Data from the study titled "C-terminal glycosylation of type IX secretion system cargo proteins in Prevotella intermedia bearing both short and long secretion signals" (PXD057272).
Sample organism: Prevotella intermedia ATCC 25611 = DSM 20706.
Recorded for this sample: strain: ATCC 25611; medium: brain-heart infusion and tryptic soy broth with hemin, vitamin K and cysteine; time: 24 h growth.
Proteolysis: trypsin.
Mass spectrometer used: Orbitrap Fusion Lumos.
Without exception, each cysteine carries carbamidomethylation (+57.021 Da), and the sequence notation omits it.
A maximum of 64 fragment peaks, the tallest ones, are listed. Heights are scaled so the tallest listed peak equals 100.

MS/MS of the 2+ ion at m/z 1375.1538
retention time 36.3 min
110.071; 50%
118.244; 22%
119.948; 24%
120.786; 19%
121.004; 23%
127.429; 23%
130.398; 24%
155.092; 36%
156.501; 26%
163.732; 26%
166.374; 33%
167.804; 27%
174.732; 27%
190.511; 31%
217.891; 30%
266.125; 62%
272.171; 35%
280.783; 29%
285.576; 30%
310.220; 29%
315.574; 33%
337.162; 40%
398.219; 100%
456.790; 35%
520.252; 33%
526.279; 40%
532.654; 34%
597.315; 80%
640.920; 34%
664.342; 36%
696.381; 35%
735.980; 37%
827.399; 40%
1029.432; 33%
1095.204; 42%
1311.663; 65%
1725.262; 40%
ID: LFHQAVGNAM(+15.99)SYNTTTGIYTYQPR (90%)
PTMs: oxidation on M10; Monoisotopic mass: 2748.2966 Da; Mass error: -1.3 ppm; Matched intensity: 33%; Bonds covered: 7 of 23; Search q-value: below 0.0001
Fragment matches: 272.171: y2; 664.342: y5; 827.399: y6; 398.219: b3; 526.279: b4; 597.315: b5; 696.381: b6; 337.162: int(HQA); 110.071: H immonium